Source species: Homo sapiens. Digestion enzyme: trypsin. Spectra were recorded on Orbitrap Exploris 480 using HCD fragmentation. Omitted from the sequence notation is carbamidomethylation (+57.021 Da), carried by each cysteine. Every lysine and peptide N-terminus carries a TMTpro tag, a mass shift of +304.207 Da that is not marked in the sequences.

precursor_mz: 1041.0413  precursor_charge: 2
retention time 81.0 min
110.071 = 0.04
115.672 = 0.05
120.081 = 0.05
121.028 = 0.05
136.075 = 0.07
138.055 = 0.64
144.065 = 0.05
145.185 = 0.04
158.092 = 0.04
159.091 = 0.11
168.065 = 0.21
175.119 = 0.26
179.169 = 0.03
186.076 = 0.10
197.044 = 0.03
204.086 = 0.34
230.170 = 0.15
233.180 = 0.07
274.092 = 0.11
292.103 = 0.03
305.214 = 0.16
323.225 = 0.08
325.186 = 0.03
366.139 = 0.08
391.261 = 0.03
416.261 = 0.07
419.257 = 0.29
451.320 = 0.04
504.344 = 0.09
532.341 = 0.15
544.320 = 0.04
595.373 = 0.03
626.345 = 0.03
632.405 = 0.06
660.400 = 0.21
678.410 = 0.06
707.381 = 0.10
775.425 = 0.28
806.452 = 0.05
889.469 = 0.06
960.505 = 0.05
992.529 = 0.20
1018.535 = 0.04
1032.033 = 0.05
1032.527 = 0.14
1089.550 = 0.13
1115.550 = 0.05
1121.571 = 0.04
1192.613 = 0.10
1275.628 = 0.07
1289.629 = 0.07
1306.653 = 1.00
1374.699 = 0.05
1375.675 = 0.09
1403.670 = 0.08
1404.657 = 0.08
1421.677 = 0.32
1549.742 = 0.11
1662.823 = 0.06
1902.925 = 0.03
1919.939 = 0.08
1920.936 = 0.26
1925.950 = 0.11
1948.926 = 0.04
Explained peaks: {"175.119": "y1", "416.261": "y4", "544.320": "y5", "707.381": "y6", "806.452": "y7", "992.529": "y8", "1121.571": "y9", "1192.613": "y10", "1306.653": "y11", "1421.677": "y12", "1549.742": "y13", "1662.823": "y14", "419.257": "b1", "532.341": "b2", "660.400": "b3", "775.425": "b4", "889.469": "b5", "960.505": "b6", "1089.550": "b7", "1275.628": "b8", "1374.699": "b9", "158.092": "y1-NH3", "1289.629": "y11-NH3", "1403.670": "y12-H2O", "1404.657": "y12-NH3", "391.261": "a1", "504.344": "a2", "632.405": "a3", "1032.033": "prec-H2O^2", "1032.527": "prec-NH3^2", "136.075": "imm. Y", "159.091": "imm. W", "305.214": "whole tag"}
Top hit: NLQN(deam)NAEWVYQGAIR
Match confidence: near certain, 99%
Mods: deamidation on N4
Molecular formula: C86[13C]7H142N24[15N]2O28
Share of listed intensity explained: 60%
Cleavages seen: 12 of 14
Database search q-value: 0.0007
From protein: Apolipoprotein B-100 (APOB, P04114)
Precursor neutral mass: 2080.068 Da